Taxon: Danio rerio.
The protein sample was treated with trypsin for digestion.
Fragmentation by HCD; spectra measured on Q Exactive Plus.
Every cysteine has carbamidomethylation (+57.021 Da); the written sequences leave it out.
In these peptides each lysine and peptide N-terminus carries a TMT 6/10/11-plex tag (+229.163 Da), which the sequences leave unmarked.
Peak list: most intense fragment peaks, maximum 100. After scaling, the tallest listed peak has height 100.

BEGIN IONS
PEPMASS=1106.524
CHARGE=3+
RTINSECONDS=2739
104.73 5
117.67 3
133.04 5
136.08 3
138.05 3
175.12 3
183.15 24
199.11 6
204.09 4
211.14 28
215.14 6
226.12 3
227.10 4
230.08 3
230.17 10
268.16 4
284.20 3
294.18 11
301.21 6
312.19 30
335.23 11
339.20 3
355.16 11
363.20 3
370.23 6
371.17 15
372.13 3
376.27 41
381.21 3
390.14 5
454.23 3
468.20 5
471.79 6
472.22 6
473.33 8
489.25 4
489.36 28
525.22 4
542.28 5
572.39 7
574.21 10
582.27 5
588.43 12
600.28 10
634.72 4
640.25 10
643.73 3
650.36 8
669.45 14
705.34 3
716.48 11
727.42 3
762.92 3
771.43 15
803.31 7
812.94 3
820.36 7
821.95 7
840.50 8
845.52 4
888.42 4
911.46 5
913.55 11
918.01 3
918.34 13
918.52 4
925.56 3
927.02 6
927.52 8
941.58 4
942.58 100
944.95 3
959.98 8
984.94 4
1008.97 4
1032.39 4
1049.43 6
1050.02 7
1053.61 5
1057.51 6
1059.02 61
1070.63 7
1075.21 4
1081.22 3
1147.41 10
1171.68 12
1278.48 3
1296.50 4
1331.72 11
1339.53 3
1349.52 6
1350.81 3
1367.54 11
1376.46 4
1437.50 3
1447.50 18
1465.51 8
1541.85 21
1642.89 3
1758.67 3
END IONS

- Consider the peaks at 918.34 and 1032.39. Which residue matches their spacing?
  Gap of 114.05 observed, consistent with residue mass 114.04 for asparagine (N).

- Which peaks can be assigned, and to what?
  y1 at 376.27, y2 at 489.36, y3 at 588.43, y4 at 716.48, y5 at 845.52, y6 at 942.58, y6++ at 471.79, y7 at 1070.63, y8 at 1171.68, y9 at 1331.72, y11 at 1541.85, y11++ at 771.43, y12 at 1642.89, y12++ at 821.95, y14++ at 927.02, b1 at 301.21, b2 at 468.20, b3 at 525.22, b4 at 640.25, b5 at 803.31, b6 at 918.34, b7 at 1032.39, b8 at 1147.41, b11 at 1465.51, y6-NH3 at 925.56, y7-NH3 at 1053.61, y11-NH3++ at 762.92, y12-H2O++ at 812.94, y14-H2O++ at 918.01, b2-H3PO4 at 370.23, b4-H3PO4 at 542.28, b5-H3PO4 at 705.34, b6-H3PO4 at 820.36, b8-H3PO4 at 1049.43, b10-H3PO4 at 1296.50, b10-H2O at 1376.46, b11-H3PO4 at 1367.54, b11-H2O at 1447.50, b14-H2O at 1758.67, a11 at 1437.50, int. PL-CO at 183.15, int. TP at 199.11, int. PL at 211.14, int. LT at 215.14, int. QP at 226.12, int. PE at 227.10, int. DN at 230.08, int. PLT-H2O at 294.18, int. PLT at 312.19, int. QPE at 355.16, int. PLC at 371.17, int. CTQ-H2O at 372.13, int. CTQ at 390.14, int. PEQV at 454.23, int. TPLC at 472.22, int. PLCTQ at 600.28, imm. C(cam) at 133.04, imm. Y at 136.08, cleaved tag at 230.17, y14-H2O++ M+1 at 918.52, y14++ M+1 at 927.52

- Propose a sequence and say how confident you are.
  1. AS(ph)GDYDNDCSAPLTPLCTQPEQVIK, probability 99%

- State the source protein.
  WD repeat-containing protein 48 (wdr48, Q6PFM9), residues 334 to 358 (shared; other genes: 2).